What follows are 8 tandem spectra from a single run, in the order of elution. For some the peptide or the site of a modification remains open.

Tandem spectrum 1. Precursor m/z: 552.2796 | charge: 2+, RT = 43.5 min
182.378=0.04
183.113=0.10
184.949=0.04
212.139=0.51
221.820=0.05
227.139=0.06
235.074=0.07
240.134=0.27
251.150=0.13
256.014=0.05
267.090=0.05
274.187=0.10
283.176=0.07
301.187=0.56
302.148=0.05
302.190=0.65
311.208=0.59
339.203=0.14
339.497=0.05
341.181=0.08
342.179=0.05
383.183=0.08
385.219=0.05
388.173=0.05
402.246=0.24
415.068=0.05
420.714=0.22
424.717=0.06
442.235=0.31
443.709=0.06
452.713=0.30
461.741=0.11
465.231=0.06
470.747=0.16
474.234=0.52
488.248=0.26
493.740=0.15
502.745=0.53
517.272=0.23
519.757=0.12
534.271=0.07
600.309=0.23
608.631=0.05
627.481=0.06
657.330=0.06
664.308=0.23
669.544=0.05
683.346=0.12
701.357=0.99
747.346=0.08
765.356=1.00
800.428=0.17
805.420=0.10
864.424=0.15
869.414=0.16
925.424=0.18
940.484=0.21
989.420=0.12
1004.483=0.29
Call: VGT(-h2o)VTM(ox)DQVR, fairly confident
Interpreted peaks:
182.378=0.04 [unassigned]
183.113=0.10 [internal T(-h2o)V]
184.949=0.04 [unassigned]
212.139=0.51 [a3]
221.820=0.05 [unassigned]
227.139=0.06 [unassigned]
235.074=0.07 [unassigned]
240.134=0.27 [b3]
251.150=0.13 [unassigned]
256.014=0.05 [unassigned]
267.090=0.05 [unassigned]
274.187=0.10 [y2]
283.176=0.07 [unassigned]
301.187=0.56 [unassigned]
302.148=0.05 [unassigned]
302.190=0.65 [unassigned]
311.208=0.59 [a4]
339.203=0.14 [b4]
339.497=0.05 [unassigned]
341.181=0.08 [internal GT(-h2o)VT]
342.179=0.05 [unassigned]
383.183=0.08 [y6^2]
385.219=0.05 [y3-17]
388.173=0.05 [unassigned]
402.246=0.24 [y3]
415.068=0.05 [unassigned]
420.714=0.22 [unassigned]
424.717=0.06 [unassigned]
442.235=0.31 [y8-64^2]
443.709=0.06 [unassigned]
452.713=0.30 [unassigned]
461.741=0.11 [unassigned]
465.231=0.06 [y8-18^2]
470.747=0.16 [y9-64^2]
474.234=0.52 [y8^2]
488.248=0.26 [unassigned]
493.740=0.15 [y9-18^2]
502.745=0.53 [y9^2]
517.272=0.23 [y4]
519.757=0.12 [unassigned]
534.271=0.07 [unassigned]
600.309=0.23 [y5-64]
608.631=0.05 [unassigned]
627.481=0.06 [unassigned]
657.330=0.06 [unassigned]
664.308=0.23 [y5]
669.544=0.05 [unassigned]
683.346=0.12 [unassigned]
701.357=0.99 [y6-64]
747.346=0.08 [y6-18]
765.356=1.00 [y6]
800.428=0.17 [y7-64]
805.420=0.10 [unassigned]
864.424=0.15 [y7]
869.414=0.16 [unassigned]
925.424=0.18 [unassigned]
940.484=0.21 [y9-64]
989.420=0.12 [unassigned]
1004.483=0.29 [y9]

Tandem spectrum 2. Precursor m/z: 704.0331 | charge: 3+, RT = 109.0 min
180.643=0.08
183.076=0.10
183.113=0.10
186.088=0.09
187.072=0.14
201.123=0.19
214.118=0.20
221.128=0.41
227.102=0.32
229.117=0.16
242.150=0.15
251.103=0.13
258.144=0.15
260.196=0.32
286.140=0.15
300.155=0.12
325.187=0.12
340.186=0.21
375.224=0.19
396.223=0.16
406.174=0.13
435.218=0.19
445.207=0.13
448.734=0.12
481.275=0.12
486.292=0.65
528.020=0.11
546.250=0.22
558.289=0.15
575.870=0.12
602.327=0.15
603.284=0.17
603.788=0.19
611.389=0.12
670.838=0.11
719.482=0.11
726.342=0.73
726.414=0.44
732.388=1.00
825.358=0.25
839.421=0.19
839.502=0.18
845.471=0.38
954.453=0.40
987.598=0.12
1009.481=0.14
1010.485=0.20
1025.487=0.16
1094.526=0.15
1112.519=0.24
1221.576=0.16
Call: KQLQLDIGTSADLYQNSSK with an M+1 precursor, confident
Interpreted peaks:
180.643=0.08 [unassigned]
183.076=0.10 [unassigned]
183.113=0.10 [unassigned]
186.088=0.09 [unassigned]
187.072=0.14 [unassigned]
201.123=0.19 [unassigned]
214.118=0.20 [unassigned]
221.128=0.41 [unassigned]
227.102=0.32 [unassigned]
229.117=0.16 [unassigned]
242.150=0.15 [unassigned]
251.103=0.13 [unassigned]
258.144=0.15 [unassigned]
260.196=0.32 [unassigned]
286.140=0.15 [internal DIG]
300.155=0.12 [internal ADL]
325.187=0.12 [unassigned]
340.186=0.21 [unassigned]
375.224=0.19 [unassigned]
396.223=0.16 [unassigned]
406.174=0.13 [internal YQN]
435.218=0.19 [y4]
445.207=0.13 [unassigned]
448.734=0.12 [unassigned]
481.275=0.12 [b4-17]
486.292=0.65 [unassigned]
528.020=0.11 [unassigned]
546.250=0.22 [y5-17]
558.289=0.15 [unassigned]
575.870=0.12 [unassigned]
602.327=0.15 [unassigned]
603.284=0.17 [unassigned]
603.788=0.19 [unassigned]
611.389=0.12 [b5]
670.838=0.11 [unassigned]
719.482=0.11 [unassigned]
726.342=0.73 [y6]
726.414=0.44 [b6]
732.388=1.00 [unassigned]
825.358=0.25 [unassigned]
839.421=0.19 [y7]
839.502=0.18 [b7]
845.471=0.38 [unassigned]
954.453=0.40 [y8]
987.598=0.12 [unassigned]
1009.481=0.14 [unassigned]
1010.485=0.20 [unassigned]
1025.487=0.16 [y9]
1094.526=0.15 [y10-18]
1112.519=0.24 [y10]
1221.576=0.16 [unassigned]

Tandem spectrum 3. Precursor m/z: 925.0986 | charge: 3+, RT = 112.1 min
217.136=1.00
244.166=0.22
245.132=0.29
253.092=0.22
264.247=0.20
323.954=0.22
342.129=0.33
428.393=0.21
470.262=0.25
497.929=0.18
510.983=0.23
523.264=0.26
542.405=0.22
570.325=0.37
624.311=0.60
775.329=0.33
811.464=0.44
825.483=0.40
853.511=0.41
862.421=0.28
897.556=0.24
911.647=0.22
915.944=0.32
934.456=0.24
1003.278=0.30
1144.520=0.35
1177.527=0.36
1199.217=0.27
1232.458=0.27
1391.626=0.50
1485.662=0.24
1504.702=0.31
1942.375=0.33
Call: MIYQM(ox)QMPTKIDVDEATHTGSFGR with an M+1 precursor, tentative; or MIYQMQM(ox)PTKIDVDEATHTGSFGR with an M+1 precursor, doubtful
The doubt is over which residue is modified.
Interpreted peaks for the leading candidate:
217.136=1.00 [a2]
244.166=0.22 [unassigned]
245.132=0.29 [b2]
253.092=0.22 [unassigned]
264.247=0.20 [unassigned]
323.954=0.22 [unassigned]
342.129=0.33 [unassigned]
428.393=0.21 [unassigned]
470.262=0.25 [unassigned]
497.929=0.18 [unassigned]
510.983=0.23 [unassigned]
523.264=0.26 [y5]
542.405=0.22 [unassigned]
570.325=0.37 [unassigned]
624.311=0.60 [y6]
775.329=0.33 [unassigned]
811.464=0.44 [unassigned]
825.483=0.40 [unassigned]
853.511=0.41 [unassigned]
862.421=0.28 [y8]
897.556=0.24 [unassigned]
911.647=0.22 [unassigned]
915.944=0.32 [y17^2]
934.456=0.24 [unassigned]
1003.278=0.30 [unassigned]
1144.520=0.35 [unassigned]
1177.527=0.36 [y11]
1199.217=0.27 [unassigned]
1232.458=0.27 [unassigned]
1391.626=0.50 [y13]
1485.662=0.24 [unassigned]
1504.702=0.31 [y14]
1942.375=0.33 [unassigned]

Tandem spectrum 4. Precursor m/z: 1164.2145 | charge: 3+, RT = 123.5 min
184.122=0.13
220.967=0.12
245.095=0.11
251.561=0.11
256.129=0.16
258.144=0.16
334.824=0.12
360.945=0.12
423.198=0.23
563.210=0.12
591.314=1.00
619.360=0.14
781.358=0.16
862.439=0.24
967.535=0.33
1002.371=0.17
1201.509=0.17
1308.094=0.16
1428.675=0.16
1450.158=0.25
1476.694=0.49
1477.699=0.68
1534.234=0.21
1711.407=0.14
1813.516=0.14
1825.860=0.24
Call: DGIHGATFASEDLSEASEDKRPSVQVGDPFAEK with an M+1 precursor, tentative
Interpreted peaks:
184.122=0.13 [unassigned]
220.967=0.12 [unassigned]
245.095=0.11 [unassigned]
251.561=0.11 [unassigned]
256.129=0.16 [unassigned]
258.144=0.16 [a3]
334.824=0.12 [unassigned]
360.945=0.12 [unassigned]
423.198=0.23 [b4]
563.210=0.12 [unassigned]
591.314=1.00 [y5]
619.360=0.14 [unassigned]
781.358=0.16 [b8-18]
862.439=0.24 [y8]
967.535=0.33 [unassigned]
1002.371=0.17 [unassigned]
1201.509=0.17 [b12]
1308.094=0.16 [unassigned]
1428.675=0.16 [unassigned]
1450.158=0.25 [b28^2]
1476.694=0.49 [unassigned]
1477.699=0.68 [unassigned]
1534.234=0.21 [y29^2]
1711.407=0.14 [unassigned]
1813.516=0.14 [unassigned]
1825.860=0.24 [unassigned]

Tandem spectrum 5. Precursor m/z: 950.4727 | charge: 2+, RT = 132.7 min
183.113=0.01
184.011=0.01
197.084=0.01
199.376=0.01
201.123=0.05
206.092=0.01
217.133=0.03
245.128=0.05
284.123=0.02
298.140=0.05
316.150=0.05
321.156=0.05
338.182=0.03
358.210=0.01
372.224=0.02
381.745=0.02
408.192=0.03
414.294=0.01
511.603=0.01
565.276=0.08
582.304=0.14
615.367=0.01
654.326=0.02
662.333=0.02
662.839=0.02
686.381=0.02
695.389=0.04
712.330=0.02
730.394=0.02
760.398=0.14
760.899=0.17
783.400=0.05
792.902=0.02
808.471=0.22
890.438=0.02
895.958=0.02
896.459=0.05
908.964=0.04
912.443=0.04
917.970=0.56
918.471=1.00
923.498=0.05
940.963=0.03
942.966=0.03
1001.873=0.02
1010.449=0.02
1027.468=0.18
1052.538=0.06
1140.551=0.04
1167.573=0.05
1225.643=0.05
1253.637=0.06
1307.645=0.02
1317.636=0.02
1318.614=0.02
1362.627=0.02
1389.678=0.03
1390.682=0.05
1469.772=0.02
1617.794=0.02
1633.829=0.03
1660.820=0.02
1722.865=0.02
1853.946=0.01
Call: VTDIM(ox)RDEDLLPFYR with an M+1 precursor, confident
Interpreted peaks:
183.113=0.01 [b2-18]
184.011=0.01 [unassigned]
197.084=0.01 [unassigned]
199.376=0.01 [unassigned]
201.123=0.05 [b2]
206.092=0.01 [unassigned]
217.133=0.03 [unassigned]
245.128=0.05 [unassigned]
284.123=0.02 [unassigned]
298.140=0.05 [b3-18]
316.150=0.05 [b3]
321.156=0.05 [y2-17]
338.182=0.03 [y2]
358.210=0.01 [internal LPF]
372.224=0.02 [unassigned]
381.745=0.02 [unassigned]
408.192=0.03 [internal PFY]
414.294=0.01 [unassigned]
511.603=0.01 [unassigned]
565.276=0.08 [y4-17]
582.304=0.14 [y4]
615.367=0.01 [unassigned]
654.326=0.02 [unassigned]
662.333=0.02 [y10^2]
662.839=0.02 [y10^2 M+1]
686.381=0.02 [unassigned]
695.389=0.04 [y5]
712.330=0.02 [unassigned]
730.394=0.02 [unassigned]
760.398=0.14 [unassigned]
760.899=0.17 [unassigned]
783.400=0.05 [y12-18^2]
792.902=0.02 [unassigned]
808.471=0.22 [y6]
890.438=0.02 [unassigned]
895.958=0.02 [unassigned]
896.459=0.05 [unassigned]
908.964=0.04 [unassigned]
912.443=0.04 [b8-64]
917.970=0.56 [parent-64^2]
918.471=1.00 [parent-64^2 M+1]
923.498=0.05 [y7]
940.963=0.03 [parent-18^2]
942.966=0.03 [unassigned]
1001.873=0.02 [unassigned]
1010.449=0.02 [unassigned]
1027.468=0.18 [b9-64]
1052.538=0.06 [y8]
1140.551=0.04 [b10-64]
1167.573=0.05 [y9]
1225.643=0.05 [unassigned]
1253.637=0.06 [b11-64]
1307.645=0.02 [unassigned]
1317.636=0.02 [b11]
1318.614=0.02 [unassigned]
1362.627=0.02 [unassigned]
1389.678=0.03 [unassigned]
1390.682=0.05 [unassigned]
1469.772=0.02 [unassigned]
1617.794=0.02 [unassigned]
1633.829=0.03 [unassigned]
1660.820=0.02 [b14-64]
1722.865=0.02 [unassigned]
1853.946=0.01 [unassigned]

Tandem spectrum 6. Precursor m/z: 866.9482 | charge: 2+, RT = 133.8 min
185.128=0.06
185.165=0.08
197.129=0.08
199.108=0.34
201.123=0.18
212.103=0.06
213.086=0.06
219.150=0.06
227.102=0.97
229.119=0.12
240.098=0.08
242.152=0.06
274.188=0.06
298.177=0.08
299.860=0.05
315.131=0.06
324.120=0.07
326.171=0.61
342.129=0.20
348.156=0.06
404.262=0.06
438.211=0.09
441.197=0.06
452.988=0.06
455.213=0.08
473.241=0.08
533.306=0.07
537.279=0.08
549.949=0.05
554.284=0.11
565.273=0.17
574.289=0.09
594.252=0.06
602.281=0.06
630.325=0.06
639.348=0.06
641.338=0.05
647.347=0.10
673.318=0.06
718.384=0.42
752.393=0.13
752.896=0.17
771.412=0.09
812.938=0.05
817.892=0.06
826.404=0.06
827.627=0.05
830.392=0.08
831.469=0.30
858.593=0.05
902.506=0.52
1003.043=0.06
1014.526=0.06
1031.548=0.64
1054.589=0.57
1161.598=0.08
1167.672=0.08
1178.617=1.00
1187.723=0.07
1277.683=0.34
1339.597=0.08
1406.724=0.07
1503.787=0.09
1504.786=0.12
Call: LDPEVFEAIANETKR with an M+1 precursor, confident
Interpreted peaks:
185.128=0.06 [internal AI]
185.165=0.08 [unassigned]
197.129=0.08 [unassigned]
199.108=0.34 [internal PE-28]
201.123=0.18 [a2]
212.103=0.06 [unassigned]
213.086=0.06 [internal DP]
219.150=0.06 [unassigned]
227.102=0.97 [internal PE]
229.119=0.12 [b2]
240.098=0.08 [unassigned]
242.152=0.06 [unassigned]
274.188=0.06 [unassigned]
298.177=0.08 [a3]
299.860=0.05 [unassigned]
315.131=0.06 [internal ANE]
324.120=0.07 [internal DPE-18]
326.171=0.61 [b3]
342.129=0.20 [internal DPE]
348.156=0.06 [internal FEA]
404.262=0.06 [y3]
438.211=0.09 [unassigned]
441.197=0.06 [internal DPEV]
452.988=0.06 [unassigned]
455.213=0.08 [b4]
473.241=0.08 [internal PEVF]
533.306=0.07 [y4]
537.279=0.08 [unassigned]
549.949=0.05 [unassigned]
554.284=0.11 [b5]
565.273=0.17 [unassigned]
574.289=0.09 [unassigned]
594.252=0.06 [unassigned]
602.281=0.06 [internal PEVFE]
630.325=0.06 [y5-17]
639.348=0.06 [y11^2]
641.338=0.05 [unassigned]
647.347=0.10 [y5]
673.318=0.06 [internal PEVFEA]
718.384=0.42 [y6]
752.393=0.13 [y13^2]
752.896=0.17 [y13^2 M+1]
771.412=0.09 [unassigned]
812.938=0.05 [unassigned]
817.892=0.06 [unassigned]
826.404=0.06 [unassigned]
827.627=0.05 [unassigned]
830.392=0.08 [b7]
831.469=0.30 [y7]
858.593=0.05 [unassigned]
902.506=0.52 [y8]
1003.043=0.06 [unassigned]
1014.526=0.06 [unassigned]
1031.548=0.64 [y9]
1054.589=0.57 [unassigned]
1161.598=0.08 [y10-17]
1167.672=0.08 [unassigned]
1178.617=1.00 [y10]
1187.723=0.07 [unassigned]
1277.683=0.34 [y11]
1339.597=0.08 [unassigned]
1406.724=0.07 [y12]
1503.787=0.09 [y13]
1504.786=0.12 [y13 M+1]

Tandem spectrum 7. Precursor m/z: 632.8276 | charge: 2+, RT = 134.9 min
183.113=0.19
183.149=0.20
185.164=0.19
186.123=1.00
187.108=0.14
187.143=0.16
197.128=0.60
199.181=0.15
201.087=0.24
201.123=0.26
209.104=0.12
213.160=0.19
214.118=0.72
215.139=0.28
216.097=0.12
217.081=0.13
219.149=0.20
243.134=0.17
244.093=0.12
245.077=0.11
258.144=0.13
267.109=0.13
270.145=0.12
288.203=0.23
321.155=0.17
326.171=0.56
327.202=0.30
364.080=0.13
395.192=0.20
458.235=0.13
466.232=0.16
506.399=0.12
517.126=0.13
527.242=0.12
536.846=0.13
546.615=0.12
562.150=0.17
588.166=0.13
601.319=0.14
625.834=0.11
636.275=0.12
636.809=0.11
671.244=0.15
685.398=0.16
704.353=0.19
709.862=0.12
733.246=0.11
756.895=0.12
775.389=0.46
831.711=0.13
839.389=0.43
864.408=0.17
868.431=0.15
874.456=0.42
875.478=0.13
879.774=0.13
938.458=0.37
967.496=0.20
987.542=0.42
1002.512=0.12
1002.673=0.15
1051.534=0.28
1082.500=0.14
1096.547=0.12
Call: no confident match

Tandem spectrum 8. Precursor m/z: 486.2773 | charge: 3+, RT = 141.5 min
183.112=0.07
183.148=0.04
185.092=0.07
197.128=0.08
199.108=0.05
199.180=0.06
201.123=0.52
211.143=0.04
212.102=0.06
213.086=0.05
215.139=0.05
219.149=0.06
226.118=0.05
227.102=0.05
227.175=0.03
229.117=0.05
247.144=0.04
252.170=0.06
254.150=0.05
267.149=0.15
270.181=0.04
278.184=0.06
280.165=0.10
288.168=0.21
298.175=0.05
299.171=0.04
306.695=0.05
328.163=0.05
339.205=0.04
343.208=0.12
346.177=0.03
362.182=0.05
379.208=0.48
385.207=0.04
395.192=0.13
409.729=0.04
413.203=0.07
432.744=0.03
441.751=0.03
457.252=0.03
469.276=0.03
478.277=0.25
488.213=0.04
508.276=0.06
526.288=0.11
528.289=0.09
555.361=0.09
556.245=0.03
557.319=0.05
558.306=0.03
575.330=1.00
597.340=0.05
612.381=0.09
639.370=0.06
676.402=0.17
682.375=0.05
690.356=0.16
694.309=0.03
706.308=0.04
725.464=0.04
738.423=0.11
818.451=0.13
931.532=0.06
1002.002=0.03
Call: DIT(-h2o)TLIKDPVGFR, tentative; or DITT(-h2o)LIKDPVGFR, tentative
The doubt is over which residue is modified.
Interpreted peaks for the leading candidate:
183.112=0.07 [unassigned]
183.148=0.04 [unassigned]
185.092=0.07 [internal T(-h2o)T]
197.128=0.08 [internal IT(-h2o)]
199.108=0.05 [unassigned]
199.180=0.06 [internal LI-28]
201.123=0.52 [a2]
211.143=0.04 [unassigned]
212.102=0.06 [unassigned]
213.086=0.05 [internal DP]
215.139=0.05 [internal TL]
219.149=0.06 [unassigned]
226.118=0.05 [unassigned]
227.102=0.05 [unassigned]
227.175=0.03 [internal LI]
229.117=0.05 [b2]
247.144=0.04 [unassigned]
252.170=0.06 [unassigned]
254.150=0.05 [internal PVG]
267.149=0.15 [unassigned]
270.181=0.04 [unassigned]
278.184=0.06 [unassigned]
280.165=0.10 [internal IT(-h2o)T-18]
288.168=0.21 [y5^2]
298.175=0.05 [internal IT(-h2o)T]
299.171=0.04 [unassigned]
306.695=0.05 [unassigned]
328.163=0.05 [unassigned]
339.205=0.04 [unassigned]
343.208=0.12 [unassigned]
346.177=0.03 [unassigned]
362.182=0.05 [y3-17]
379.208=0.48 [y3]
385.207=0.04 [a4]
395.192=0.13 [b4-18]
409.729=0.04 [y7^2]
413.203=0.07 [b4]
432.744=0.03 [b8-18^2]
441.751=0.03 [b8^2]
457.252=0.03 [unassigned]
469.276=0.03 [unassigned]
478.277=0.25 [y4]
488.213=0.04 [unassigned]
508.276=0.06 [b5-18]
526.288=0.11 [b5]
528.289=0.09 [unassigned]
555.361=0.09 [unassigned]
556.245=0.03 [unassigned]
557.319=0.05 [unassigned]
558.306=0.03 [y5-17]
575.330=1.00 [y5]
597.340=0.05 [unassigned]
612.381=0.09 [unassigned]
639.370=0.06 [b6]
676.402=0.17 [unassigned]
682.375=0.05 [unassigned]
690.356=0.16 [y6]
694.309=0.03 [unassigned]
706.308=0.04 [unassigned]
725.464=0.04 [unassigned]
738.423=0.11 [unassigned]
818.451=0.13 [y7]
931.532=0.06 [y8]
1002.002=0.03 [unassigned]

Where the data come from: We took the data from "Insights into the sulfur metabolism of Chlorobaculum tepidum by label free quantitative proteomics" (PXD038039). The origin of the sample is Chlorobaculum tepidum TLS. The sample: material: whole cell lysate; time: 20 hours post incubation. Digested with trypsin. Spectra were acquired by HCD fragmentation.